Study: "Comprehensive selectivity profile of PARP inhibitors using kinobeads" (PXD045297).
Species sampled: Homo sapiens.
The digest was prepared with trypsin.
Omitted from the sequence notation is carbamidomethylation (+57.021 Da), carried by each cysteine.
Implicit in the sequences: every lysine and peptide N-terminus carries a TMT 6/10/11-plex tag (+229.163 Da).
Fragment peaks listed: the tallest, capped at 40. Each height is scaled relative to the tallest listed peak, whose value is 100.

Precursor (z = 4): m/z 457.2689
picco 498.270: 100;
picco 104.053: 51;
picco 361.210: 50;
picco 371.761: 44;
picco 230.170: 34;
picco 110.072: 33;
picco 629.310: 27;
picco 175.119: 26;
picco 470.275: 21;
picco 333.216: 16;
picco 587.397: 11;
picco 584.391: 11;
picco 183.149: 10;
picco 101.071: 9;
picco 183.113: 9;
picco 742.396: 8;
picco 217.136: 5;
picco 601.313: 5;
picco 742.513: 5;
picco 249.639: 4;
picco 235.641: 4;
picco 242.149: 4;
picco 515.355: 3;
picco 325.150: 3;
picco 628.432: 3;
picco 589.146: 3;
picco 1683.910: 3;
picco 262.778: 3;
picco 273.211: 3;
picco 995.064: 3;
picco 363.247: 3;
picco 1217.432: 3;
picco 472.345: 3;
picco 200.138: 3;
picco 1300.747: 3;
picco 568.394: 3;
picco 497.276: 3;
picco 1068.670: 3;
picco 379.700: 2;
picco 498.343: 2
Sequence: MHMLQVDPLKR (prob. 0.99)
Modifications: only the fixed ones
Chemical formula: C75[13C]8H142N20[15N]2O19S2
Error: -0.4 ppm
Explained intensity: 83%
Bonds covered: 6 of 10
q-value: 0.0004
Protein's organism: Homo sapiens
Matched peaks: 175.119 is y1 | 742.513 is y4 | 371.761 is y4^2 | 361.210 is b1 | 498.270 is b2 | 249.639 is b2^2 | 629.310 is b3 | 742.396 is b4 | 515.355 is y2-NH3 | 628.432 is y3-NH3 | 363.247 is y4-NH3^2 | 333.216 is a1 | 470.275 is a2 | 601.313 is a3 | 242.149 is LQ internal | 101.071 is imm(Q) | 104.053 is imm(M) | 110.072 is imm(H) | 230.170 is tag ion